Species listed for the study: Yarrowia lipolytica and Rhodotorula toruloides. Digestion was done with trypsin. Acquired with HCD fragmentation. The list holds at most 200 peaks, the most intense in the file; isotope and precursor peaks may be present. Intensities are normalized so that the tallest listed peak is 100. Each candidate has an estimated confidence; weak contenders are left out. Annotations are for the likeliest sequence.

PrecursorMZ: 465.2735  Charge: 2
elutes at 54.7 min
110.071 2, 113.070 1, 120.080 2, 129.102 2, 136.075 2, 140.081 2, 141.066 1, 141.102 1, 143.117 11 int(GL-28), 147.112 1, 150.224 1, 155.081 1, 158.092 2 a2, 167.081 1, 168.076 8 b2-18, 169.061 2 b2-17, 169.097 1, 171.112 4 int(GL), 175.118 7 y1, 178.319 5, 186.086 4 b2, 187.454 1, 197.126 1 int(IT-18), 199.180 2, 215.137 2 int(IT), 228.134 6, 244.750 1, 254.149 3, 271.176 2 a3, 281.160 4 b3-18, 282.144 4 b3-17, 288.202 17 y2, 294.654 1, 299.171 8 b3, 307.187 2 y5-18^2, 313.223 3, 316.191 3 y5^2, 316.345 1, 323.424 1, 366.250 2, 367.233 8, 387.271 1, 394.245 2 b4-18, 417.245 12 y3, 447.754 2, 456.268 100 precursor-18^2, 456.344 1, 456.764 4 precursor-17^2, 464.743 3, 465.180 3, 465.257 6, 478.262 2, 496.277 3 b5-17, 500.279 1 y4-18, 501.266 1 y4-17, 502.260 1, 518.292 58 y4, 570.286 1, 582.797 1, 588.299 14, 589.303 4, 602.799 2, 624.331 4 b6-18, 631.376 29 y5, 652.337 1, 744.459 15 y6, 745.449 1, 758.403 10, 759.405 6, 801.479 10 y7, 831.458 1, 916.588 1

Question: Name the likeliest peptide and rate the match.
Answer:
  QGLITELR, 0.99

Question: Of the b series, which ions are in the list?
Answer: b2 and b3.

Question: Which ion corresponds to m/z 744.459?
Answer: Peak at m/z 744.459, assigned y6: the last 6 residues (LITELR), charge 1+.

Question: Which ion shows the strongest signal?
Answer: The ion precursor-18^2 gives the peak at m/z 456.268; it corresponds to the whole peptide after loss of water.

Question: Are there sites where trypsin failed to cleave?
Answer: None present.